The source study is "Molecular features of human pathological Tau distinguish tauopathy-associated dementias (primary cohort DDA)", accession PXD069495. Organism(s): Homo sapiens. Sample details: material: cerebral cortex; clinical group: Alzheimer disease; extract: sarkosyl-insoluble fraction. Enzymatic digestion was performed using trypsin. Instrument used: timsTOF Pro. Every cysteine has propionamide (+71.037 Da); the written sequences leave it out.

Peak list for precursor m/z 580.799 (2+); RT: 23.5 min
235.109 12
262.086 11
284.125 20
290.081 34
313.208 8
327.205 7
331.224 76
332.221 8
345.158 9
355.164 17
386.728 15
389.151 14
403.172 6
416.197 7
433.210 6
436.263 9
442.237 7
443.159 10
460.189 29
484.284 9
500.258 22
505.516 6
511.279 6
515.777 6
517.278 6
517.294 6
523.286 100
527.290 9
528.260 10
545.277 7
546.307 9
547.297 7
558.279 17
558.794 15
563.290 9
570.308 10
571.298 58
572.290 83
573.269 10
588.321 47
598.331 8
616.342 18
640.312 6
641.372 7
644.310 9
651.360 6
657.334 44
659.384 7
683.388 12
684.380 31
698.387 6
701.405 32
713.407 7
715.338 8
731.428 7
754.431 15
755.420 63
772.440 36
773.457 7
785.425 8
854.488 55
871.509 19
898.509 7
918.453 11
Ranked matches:
#1 N(deam)CVAIAADRR	secure, 99%
Modified residues: deamidation on N1 | Elemental formula: C46H81N17O16S | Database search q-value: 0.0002 | Neutral mass: 1159.583 Da
Peak annotations:
* 262.086 = a2
* 290.081 = b2
* 313.208 = y2-H2O
* 327.205 = internal-AIAA
* 331.224 = y2
* 345.158 = internal-CVA
* 386.728 = y7 2+
* 389.151 = b3
* 436.263 = y8 2+
* 443.159 = b4-NH3
* 460.189 = b4
* 500.258 = y4-NH3
* 517.278 = y4
* 523.286 = y9 2+
* 545.277 = a5
* 570.308 = y5-H2O
* 571.298 = y5-NH3
* 572.290 = precursor-NH3 2+
* 573.269 = b5
* 588.321 = y5
* 644.310 = b6
* 683.388 = y6-H2O
* 684.380 = y6-NH3
* 701.405 = y6
* 715.338 = b7
* 754.431 = y7-H2O
* 755.420 = y7-NH3
* 772.440 = y7
* 854.488 = y8-NH3
* 871.509 = y8